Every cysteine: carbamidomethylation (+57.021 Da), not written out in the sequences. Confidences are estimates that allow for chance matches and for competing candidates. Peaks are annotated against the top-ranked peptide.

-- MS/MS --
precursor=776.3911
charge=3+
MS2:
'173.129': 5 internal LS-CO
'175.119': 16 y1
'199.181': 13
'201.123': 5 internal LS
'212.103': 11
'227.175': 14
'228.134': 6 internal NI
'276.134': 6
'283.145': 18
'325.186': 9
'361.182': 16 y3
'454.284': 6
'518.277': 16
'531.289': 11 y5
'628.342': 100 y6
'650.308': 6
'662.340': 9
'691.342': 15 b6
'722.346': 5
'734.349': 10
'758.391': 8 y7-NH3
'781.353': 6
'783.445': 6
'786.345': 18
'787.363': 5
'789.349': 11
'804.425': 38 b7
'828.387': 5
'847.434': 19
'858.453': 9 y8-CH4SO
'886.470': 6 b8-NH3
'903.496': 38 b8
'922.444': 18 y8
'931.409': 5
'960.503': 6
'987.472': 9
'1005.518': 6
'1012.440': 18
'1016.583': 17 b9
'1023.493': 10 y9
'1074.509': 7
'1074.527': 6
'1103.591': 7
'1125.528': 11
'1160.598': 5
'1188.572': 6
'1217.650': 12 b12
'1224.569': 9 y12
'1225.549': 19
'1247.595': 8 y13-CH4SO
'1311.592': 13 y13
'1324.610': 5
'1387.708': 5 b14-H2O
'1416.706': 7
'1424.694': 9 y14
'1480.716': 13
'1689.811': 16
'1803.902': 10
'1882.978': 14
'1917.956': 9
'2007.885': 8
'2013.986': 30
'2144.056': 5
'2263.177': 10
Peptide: KDLYGNIVLSGGSTM[Oxidation]FPGIADR
Chance of being right: 99%
Modifications: oxidation on M15 | Elemental formula: C102H163N27O33S | Theoretical neutral mass: 2326.1627 Da | Precursor error: -4.8 ppm | Protein match: Actin-7 (ACT7, P53492) | Taxon: Arabidopsis thaliana

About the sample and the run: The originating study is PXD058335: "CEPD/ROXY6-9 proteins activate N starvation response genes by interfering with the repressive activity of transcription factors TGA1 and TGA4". Taxonomy: Arabidopsis thaliana. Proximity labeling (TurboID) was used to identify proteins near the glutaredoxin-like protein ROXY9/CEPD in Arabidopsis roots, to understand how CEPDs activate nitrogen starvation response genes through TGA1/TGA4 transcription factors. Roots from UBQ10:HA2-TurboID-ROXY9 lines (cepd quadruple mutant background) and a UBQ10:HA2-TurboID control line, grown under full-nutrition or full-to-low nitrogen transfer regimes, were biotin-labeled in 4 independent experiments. Conditions of this sample: strain: Col-0; material: root; treatment: biotin 150 µM, 1 h; extract: streptavidin pull-down of biotinylated proteins. The peptides result from digestion with trypsin. Measured on Q Exactive HF. The software merged each recognised isotope cluster into one peak at charge 1.